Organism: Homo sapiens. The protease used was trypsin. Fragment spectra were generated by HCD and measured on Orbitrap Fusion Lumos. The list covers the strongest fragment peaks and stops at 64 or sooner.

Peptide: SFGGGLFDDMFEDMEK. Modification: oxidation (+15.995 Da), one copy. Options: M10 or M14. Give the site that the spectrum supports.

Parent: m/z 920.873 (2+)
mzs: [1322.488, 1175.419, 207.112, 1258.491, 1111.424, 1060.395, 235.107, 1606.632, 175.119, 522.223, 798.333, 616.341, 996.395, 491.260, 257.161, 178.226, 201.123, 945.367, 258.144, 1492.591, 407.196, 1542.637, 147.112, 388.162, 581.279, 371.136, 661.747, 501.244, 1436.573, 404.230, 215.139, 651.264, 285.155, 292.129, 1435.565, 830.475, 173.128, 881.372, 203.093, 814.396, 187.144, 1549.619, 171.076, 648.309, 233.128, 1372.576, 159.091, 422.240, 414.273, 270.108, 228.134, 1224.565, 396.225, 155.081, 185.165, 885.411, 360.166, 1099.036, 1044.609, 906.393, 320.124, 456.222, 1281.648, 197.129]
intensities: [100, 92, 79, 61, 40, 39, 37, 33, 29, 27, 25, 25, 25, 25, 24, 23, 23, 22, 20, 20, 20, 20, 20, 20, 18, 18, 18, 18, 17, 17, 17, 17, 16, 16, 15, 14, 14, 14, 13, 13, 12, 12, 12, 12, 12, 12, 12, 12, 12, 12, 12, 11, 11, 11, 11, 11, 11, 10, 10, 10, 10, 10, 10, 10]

The signal assigned to y3 at 407.196, y4 at 522.223 and y6 at 798.333 is compatible with M10 and not with M14. M10 is the modified position, so the peptide reads SFGGGLFDDM[Oxidation]FEDMEK.

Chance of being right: 0.99
Marked peaks: y1 at 147.112 | a2 at 207.112 | internal-GGL at 228.134 | b2 at 235.107 | y2-18 at 258.144 | internal-GGGL at 285.155 | b3 at 292.129 | b5-18 at 388.162 | y3 at 407.196 | b6-18 at 501.244 | y4 at 522.223 | b7-18 at 648.309 | y5 at 651.264 | y10(2+) at 661.747 | y6 at 798.333 | y7-64 at 881.372 | y7 at 945.367 | y8-64 at 996.395 | y8 at 1060.395 | y9-64 at 1111.424 | y9 at 1175.419 | y10-64 at 1258.491 | y10 at 1322.488 | y11 at 1435.565 | y11 isotope at 1436.573 | y12 at 1492.591 | y14-64 at 1542.637 | y13 at 1549.619 | y14 at 1606.632